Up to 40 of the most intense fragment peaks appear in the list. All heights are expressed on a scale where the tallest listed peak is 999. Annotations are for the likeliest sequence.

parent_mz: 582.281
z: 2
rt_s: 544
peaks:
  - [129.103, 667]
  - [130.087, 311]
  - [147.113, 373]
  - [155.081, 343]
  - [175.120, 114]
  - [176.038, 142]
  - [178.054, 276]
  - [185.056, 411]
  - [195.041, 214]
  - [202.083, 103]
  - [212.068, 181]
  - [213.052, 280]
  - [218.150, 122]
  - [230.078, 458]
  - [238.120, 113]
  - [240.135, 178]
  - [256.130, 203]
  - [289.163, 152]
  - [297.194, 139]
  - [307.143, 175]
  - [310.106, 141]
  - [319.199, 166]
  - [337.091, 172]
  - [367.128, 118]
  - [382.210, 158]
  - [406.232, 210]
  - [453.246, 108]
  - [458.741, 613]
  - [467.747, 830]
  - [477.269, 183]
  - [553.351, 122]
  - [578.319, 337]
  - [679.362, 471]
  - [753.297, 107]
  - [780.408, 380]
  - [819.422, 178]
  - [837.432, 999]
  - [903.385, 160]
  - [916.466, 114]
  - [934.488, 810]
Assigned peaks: y1-H2O at 129.103 | y1-NH3 at 130.087 | y1 at 147.113 | int PG at 155.081 | a2 at 202.083 | b2-H2O at 212.068 | b2-NH3 at 213.052 | y2 at 218.150 | b2 at 230.078 | int PGT-H2O at 238.120 | int PGT at 256.130 | b3-NH3 at 310.106 | y3 at 319.199 | b4-NH3 at 367.128 | y4 at 406.232 | y10-H2O++ at 458.741 | y10++ at 467.747 | y5 at 477.269 | y6 at 578.319 | y7 at 679.362 | y8 at 780.408 | y9-H2O at 819.422 | y9 at 837.432 | y10 at 934.488
Assignment: DNPGTTTASTAK (0.99)
PTMs: none; Elemental formula: C46H78N14O21; Calculated mass: 1162.5466 Da; Intensity explained: 76%; Cleavages seen: 10 of 11; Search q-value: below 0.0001; Protein match: Four and a half LIM domains protein 1 (FHL1, Q13642); Protein positions: 309-320; Organism: Homo sapiens; Observed mass: 1162.547 Da

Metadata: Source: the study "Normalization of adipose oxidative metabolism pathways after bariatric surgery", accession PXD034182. The sample comes from Homo sapiens. Sample conditions: material: subcutaneous abdominal adipose tissue; clinical group: morbid obesity; time: baseline (at surgery). Digestion was done with trypsin. The measurements used Q Exactive HF as the mass spectrometer and HCD for fragmentation.